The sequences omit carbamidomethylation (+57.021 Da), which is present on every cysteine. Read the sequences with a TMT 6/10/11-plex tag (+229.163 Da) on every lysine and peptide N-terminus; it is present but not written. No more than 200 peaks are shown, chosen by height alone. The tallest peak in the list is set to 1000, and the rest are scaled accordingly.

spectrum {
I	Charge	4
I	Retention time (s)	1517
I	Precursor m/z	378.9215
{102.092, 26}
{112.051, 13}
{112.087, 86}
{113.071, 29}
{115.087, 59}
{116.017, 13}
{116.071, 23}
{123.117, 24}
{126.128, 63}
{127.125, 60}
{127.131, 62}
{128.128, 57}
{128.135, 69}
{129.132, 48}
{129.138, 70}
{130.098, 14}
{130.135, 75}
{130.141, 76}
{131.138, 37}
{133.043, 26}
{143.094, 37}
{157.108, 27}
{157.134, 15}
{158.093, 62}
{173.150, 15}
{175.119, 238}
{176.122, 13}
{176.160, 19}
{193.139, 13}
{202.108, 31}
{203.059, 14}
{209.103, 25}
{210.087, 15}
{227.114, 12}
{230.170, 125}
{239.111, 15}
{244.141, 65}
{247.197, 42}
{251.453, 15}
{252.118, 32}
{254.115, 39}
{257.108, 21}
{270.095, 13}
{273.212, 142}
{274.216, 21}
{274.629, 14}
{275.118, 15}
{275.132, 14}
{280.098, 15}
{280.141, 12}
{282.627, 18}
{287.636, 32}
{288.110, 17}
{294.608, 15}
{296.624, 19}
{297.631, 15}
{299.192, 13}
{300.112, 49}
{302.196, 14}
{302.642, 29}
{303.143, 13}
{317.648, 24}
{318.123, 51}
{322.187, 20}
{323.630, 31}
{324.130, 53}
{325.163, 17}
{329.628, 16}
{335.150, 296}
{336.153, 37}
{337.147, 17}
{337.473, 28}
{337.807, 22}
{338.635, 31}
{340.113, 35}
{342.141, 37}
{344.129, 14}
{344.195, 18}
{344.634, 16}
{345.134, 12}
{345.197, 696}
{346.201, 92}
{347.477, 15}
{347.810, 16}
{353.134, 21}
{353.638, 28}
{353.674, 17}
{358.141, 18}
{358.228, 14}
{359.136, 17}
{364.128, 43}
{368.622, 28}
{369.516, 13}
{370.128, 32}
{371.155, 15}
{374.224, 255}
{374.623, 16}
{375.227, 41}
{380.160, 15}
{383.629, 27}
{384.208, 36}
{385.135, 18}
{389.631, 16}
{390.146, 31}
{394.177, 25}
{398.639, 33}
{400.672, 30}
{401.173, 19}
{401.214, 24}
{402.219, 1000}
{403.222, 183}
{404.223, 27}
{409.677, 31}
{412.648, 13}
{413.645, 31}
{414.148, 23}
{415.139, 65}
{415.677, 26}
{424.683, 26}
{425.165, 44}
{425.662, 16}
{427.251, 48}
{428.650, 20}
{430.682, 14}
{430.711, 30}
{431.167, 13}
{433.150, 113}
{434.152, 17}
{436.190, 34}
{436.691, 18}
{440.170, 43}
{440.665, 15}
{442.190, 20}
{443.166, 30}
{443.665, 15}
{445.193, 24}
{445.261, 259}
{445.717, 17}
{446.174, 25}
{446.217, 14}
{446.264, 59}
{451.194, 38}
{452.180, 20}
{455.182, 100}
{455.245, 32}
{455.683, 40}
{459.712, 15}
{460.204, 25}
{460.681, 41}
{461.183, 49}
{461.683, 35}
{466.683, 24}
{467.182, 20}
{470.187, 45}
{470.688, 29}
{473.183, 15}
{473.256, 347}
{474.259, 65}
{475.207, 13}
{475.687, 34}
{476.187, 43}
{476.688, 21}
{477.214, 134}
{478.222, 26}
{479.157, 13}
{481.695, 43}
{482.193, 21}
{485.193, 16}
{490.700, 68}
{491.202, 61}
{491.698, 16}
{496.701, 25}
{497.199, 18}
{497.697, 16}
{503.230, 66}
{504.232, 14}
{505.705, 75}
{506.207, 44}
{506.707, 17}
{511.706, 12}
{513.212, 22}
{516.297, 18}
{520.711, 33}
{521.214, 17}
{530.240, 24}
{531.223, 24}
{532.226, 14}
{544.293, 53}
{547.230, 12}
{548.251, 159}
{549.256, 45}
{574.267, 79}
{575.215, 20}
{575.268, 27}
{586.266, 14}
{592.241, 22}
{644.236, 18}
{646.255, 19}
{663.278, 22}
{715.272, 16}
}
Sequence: DGAALSPSPDCR with a calcium ion in place of two protons (+37.947 Da) (unlocalised)
Match confidence: probable
Source protein: Titin (Ttn, A2ASS6)
Residues: 4475-4486
Organism: Mus musculus
Neutral mass: 1511.657 Da
Matched peaks:
- b2, 402.219
- b1, 345.197
- b3, 473.256
- y2, 335.150
- a3, 445.261
- a2, 374.224
- y1, 175.119
- b2 M+1, 403.222
- tag ion, 230.170
- b1 M+1, 346.201
- immonium R-17, 112.087
- reporter ion, 130.141
- reporter ion, 130.135
- reporter ion, 129.138
- reporter ion, 128.135
- b3 M+1, 474.259
- reporter ion, 126.128
- reporter ion, 127.131
- y1-17, 158.093
- reporter ion, 127.125
- reporter ion, 128.128
- b4, 544.293
- y2-17, 318.123
- reporter ion, 129.132
- y8-18^2, 476.187
- a2 M+1, 375.227
- reporter ion, 131.138
- y2 M+1, 336.153
- b2-18, 384.208
- y9^2, 520.711
- b3-18, 455.245
- b2 M+2, 404.223
- y1-18, 157.108
- immonium C(cam), 133.043
- y8-18^2 M+1, 476.688
- y7^2, 428.650
- a4, 516.297
- y6^2, 385.135
- y9^2 M+1, 521.214
- y8^2, 485.193
- y1 M+1, 176.122
- y9-18^2, 511.706
- y10-18^2, 547.230

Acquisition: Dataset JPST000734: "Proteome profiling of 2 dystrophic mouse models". Organism of origin: Mus musculus. Enzymatic digestion was performed using trypsin. Spectra were recorded on Q Exactive using HCD fragmentation.